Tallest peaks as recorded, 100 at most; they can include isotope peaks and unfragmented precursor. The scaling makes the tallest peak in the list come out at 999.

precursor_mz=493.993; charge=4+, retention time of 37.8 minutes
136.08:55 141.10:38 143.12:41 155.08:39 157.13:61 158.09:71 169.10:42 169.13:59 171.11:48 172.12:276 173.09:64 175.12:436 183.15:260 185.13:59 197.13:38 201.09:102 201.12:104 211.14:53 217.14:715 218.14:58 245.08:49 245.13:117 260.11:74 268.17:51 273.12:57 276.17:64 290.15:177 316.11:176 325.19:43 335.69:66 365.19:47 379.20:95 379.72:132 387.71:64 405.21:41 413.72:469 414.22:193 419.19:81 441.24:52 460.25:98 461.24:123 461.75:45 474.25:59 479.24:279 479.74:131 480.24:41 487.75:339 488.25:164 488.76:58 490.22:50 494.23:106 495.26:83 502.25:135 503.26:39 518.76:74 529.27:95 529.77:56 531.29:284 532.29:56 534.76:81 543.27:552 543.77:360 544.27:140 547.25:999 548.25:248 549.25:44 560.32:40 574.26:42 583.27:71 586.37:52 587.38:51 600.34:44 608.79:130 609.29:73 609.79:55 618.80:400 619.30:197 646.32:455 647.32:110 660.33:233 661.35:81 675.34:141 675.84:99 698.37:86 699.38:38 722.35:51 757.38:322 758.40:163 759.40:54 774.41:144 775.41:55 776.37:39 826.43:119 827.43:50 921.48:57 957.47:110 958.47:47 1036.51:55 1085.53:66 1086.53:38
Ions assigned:
m/z 175.12: y1+ +R
m/z 290.15: y2+ +D
m/z 419.19: y3+ +E
m/z 490.22: y4+ +A
m/z 547.25: y5+ +G
m/z 660.33: y6+ +I
m/z 757.38: y7+ +P
m/z 379.20: y7++
m/z 574.26: y10++ +MQM
m/z 365.19: b3+ +LNH
m/z 502.25: b4+ +H
m/z 698.37: b6+ +PV
m/z 826.43: b7+ +Q
m/z 413.72: b7++
m/z 957.47: b8+ +M
m/z 479.24: b8++
m/z 1085.53: b9+ +Q
m/z 543.27: b9++
m/z 608.79: b10++ +M
m/z 158.09: y1-NH3+
m/z 273.12: y2-NH3+
m/z 405.21: b7-NH3++
m/z 534.76: b9-NH3++
m/z 143.12: int IG-CO
m/z 169.13: int PV-CO
m/z 171.11: int IG
m/z 173.09: int AE-CO
m/z 183.15: int PI-CO
m/z 197.13: int PV
m/z 201.09: int AE
m/z 211.14: int PI
m/z 245.08: int ED
m/z 260.11: int QM
m/z 268.17: int PIG
m/z 316.11: int AED
m/z 325.19: int PVQ
m/z 583.27: int PIGAED
m/z 414.22: b7++ iso1
m/z 479.74: b8++ iso1
m/z 480.24: b8++ iso2
m/z 503.26: b4+ iso1
m/z 543.77: b9++ iso1
m/z 544.27: b9++ iso2
m/z 548.25: y5+ iso1
m/z 609.29: b10++ iso1
m/z 609.79: b10++ iso2
m/z 699.38: b6+ iso1
m/z 827.43: b7+ iso1
m/z 958.47: b8+ iso1
m/z 1086.53: b9+ iso1
What it could be:
1. LNHHPVQMQMPIGAEDR (secure, 99%)
Modifications: none
Elemental formula: C83H133N27O25S2
Intensity explained: 55%
Backbone bonds with an ion: 13 of 16
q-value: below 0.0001
Species: Myxococcus xanthus
Residues whose order the peaks leave open: L1-H3, P5-V6

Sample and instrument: The sample under study is from Myxococcus xanthus DK 1622. Experimental condition: strain: DK1622 derivative. Digestion: trypsin. The mass spectrometer was Q Exactive.